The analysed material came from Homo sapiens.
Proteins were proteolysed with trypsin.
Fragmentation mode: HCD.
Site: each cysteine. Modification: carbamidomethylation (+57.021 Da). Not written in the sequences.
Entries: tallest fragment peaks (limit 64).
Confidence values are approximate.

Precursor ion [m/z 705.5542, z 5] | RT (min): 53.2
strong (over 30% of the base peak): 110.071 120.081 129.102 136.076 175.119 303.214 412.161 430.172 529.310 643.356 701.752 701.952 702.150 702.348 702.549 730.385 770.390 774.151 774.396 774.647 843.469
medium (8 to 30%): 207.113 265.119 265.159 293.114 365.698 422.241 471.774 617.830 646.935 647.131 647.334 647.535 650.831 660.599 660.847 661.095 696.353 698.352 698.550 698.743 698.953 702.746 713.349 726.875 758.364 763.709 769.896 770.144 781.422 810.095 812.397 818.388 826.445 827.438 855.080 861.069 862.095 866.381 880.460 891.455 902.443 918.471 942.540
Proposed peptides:
* EYHPDKNPNAGDKFKEISFAYEVLSNPEKR with an M+1 precursor | very likely
Modifications: none
Chemical formula: C158H236N42O50
Calculated mass: 3521.7215 Da
Matched intensity: 70%
Source protein: DnaJ homolog subfamily A member 2 (DNAJA2, O60884)
Protein positions: 34-63
Protein's organism: Homo sapiens
Precursor neutral mass: 3522.735 Da (M+1 peak)
Annotation: 175.119 is y1, 303.214 is y2, 529.310 is y4, 265.159 is y4^2, 643.356 is y5, 730.385 is y6, 365.698 is y6^2, 843.469 is y7, 422.241 is y7^2, 942.540 is y8, 471.774 is y8^2, 617.830 is y10^2, 726.875 is y12^2, 770.390 is y13^2, 891.455 is y15^2, 810.095 is y21^3, 880.460 is y23^3, 918.471 is y24^3, 646.935 is y28^5, 293.114 is b2, 430.172 is b3, 763.709 is b20^3, 861.069 is b22^3, 713.349 is y6-NH3, 826.445 is y7-NH3, 412.161 is b3-H2O, 866.381 is b7-H2O, 265.119 is a2, 701.752 is p-H2O^5, 701.952 is p-NH3^5, 110.071 is immonium H, 120.081 is immonium F, 136.076 is immonium Y, 647.131 is y28^5 iso1, 647.334 is y28^5 iso2, 647.535 is y28^5 iso3, 702.150 is p-NH3^5 iso1, 702.348 is p-NH3^5 iso2, 702.549 is p-NH3^5 iso3